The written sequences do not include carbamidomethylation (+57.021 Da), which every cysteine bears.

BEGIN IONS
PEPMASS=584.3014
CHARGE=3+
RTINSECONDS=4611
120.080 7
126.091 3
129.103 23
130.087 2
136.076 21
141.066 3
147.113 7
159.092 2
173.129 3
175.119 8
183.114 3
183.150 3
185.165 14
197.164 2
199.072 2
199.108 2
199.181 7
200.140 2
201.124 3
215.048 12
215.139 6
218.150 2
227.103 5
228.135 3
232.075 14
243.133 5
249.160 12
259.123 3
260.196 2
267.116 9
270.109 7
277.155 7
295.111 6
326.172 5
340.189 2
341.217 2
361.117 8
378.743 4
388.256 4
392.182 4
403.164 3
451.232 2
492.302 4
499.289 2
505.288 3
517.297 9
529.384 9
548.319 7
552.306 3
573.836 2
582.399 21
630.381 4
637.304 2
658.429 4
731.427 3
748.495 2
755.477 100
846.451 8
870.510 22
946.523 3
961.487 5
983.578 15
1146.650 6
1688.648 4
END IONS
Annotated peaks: y1 = 175.12, y4 = 529.38, y5 = 658.43, y6 = 755.48, y7 = 870.51, y8 = 983.58, y8++ = 492.30, y9 = 1146.65, y9++ = 573.84, b2 = 232.08, b3 = 361.12, y3-NH3++ = 200.14, internal-PE-CO = 199.11, internal-EL-CO = 215.14, internal-PE = 227.10, internal-EL = 243.13, internal-YL-CO = 249.16, internal-MY-CO = 267.12, internal-YL = 277.16, internal-MY = 295.11, internal-LDP = 326.17, internal-PEL = 340.19, internal-YLD = 392.18, internal-CEL = 403.16, imm Y = 136.08
Peptide candidates:
* ACELMYLDPELIKR 99%
Modified residues: only the fixed ones | Chemical formula: C77H127N19O23S2 | Monoisotopic mass: 1749.8794 Da | Mass error: +1.7 ppm | Share of listed intensity explained: 58% | Bonds covered: 9 of 13 | From protein: Myosin-A (MyoA, Q8IDR3) | Species: Plasmodium falciparum | Precursor neutral mass: 1749.882 Da | Order not shown by the fragments: A1-C2, L4-M5, L11-K13

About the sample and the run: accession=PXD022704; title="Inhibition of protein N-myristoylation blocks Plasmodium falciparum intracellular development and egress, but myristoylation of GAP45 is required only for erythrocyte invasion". Derived from Plasmodium falciparum 3D7. Sample conditions: strain: 3D7; material: schizont-stage parasites (saponin-lysed infected erythrocytes); treatment: vehicle (DMSO); time: 11 hours labelling, 34 to 45 hours post-invasion; medium: RPMI 1640 with Albumax II; extract: YnMyr-labelled proteins, neutravidin enriched. Protease used: trypsin. MS instrument: Q Exactive.